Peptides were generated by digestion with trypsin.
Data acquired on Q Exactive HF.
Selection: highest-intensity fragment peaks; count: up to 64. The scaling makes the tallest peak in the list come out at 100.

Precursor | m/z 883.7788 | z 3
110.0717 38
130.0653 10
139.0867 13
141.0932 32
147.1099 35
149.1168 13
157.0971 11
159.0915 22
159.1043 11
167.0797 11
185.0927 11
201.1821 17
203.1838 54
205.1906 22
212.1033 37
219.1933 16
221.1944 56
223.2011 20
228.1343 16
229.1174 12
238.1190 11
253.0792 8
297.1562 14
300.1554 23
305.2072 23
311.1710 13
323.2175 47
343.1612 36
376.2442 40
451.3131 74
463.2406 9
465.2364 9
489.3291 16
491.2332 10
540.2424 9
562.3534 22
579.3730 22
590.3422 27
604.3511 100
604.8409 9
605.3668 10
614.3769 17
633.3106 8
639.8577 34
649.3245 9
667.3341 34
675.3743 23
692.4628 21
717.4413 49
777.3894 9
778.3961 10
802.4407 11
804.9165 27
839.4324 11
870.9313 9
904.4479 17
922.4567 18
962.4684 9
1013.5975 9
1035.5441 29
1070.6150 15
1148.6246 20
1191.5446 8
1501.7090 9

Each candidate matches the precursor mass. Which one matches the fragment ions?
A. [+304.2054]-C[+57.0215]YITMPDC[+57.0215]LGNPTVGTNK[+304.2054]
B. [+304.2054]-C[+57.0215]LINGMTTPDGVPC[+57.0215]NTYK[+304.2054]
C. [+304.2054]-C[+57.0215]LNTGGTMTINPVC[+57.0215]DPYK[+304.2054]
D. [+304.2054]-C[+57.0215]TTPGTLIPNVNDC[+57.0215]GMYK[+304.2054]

D ([+304.2054]-C[+57.0215]TTPGTLIPNVNDC[+57.0215]GMYK[+304.2054]).

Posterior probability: 0.99
What each peak is:
451.3131 → y1
465.2364 → b1
614.3769 → y2
649.3245 → b3-H2O
667.3341 → b3
802.4407 → y4
904.4479 → b6-H2O
922.4567 → b6
962.4684 → y5
1035.5441 → b7
1148.6246 → b8
1191.5446 → y7
1501.7090 → y10